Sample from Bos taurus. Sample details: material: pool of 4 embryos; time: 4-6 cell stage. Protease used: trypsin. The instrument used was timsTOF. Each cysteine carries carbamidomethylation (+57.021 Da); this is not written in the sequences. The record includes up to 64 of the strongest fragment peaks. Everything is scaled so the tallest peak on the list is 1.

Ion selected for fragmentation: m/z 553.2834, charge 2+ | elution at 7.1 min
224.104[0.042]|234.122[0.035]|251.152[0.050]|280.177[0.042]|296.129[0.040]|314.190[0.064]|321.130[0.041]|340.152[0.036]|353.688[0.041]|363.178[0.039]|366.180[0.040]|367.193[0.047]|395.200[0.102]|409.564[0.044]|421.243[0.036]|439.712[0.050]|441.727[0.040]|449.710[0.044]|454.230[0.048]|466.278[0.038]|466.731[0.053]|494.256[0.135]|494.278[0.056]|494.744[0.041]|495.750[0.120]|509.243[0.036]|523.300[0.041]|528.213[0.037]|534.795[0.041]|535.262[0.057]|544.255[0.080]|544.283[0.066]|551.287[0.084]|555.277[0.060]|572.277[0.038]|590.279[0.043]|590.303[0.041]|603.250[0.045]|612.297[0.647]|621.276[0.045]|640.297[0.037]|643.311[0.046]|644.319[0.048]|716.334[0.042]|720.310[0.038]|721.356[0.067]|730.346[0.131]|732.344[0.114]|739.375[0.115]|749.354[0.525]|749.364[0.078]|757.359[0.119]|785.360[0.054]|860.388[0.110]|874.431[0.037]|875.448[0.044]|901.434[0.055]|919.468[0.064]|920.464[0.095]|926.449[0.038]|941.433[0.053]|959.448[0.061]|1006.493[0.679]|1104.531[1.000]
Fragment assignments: y3 at 367.193; y4 at 454.230; y5 at 555.277; y6 at 612.297; y7 at 749.354; y9 at 919.468; y10 at 1006.493; b5 at 494.278; b6 at 551.287; b8 at 739.375; b10 at 959.448; y7-NH3 at 732.344; y7-H2O 2+ at 366.180; y10-H2O 2+ at 494.744; b8-H2O at 721.356; b10-H2O at 941.433; a5 at 466.278; a6 at 523.300; precursor-H2O 2+ at 544.283; int. LH at 251.152; int. SGLH at 395.200
Assignment: VSGLHGTSYGK (99%)
Modified residues: none
Molecular formula: C48H76N14O16
Precursor error: -3.7 ppm
Share of listed intensity explained: 47%
Bond coverage: 8 of 10
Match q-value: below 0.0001
Protein's organism: Bos taurus
Neutral mass: 1104.552 Da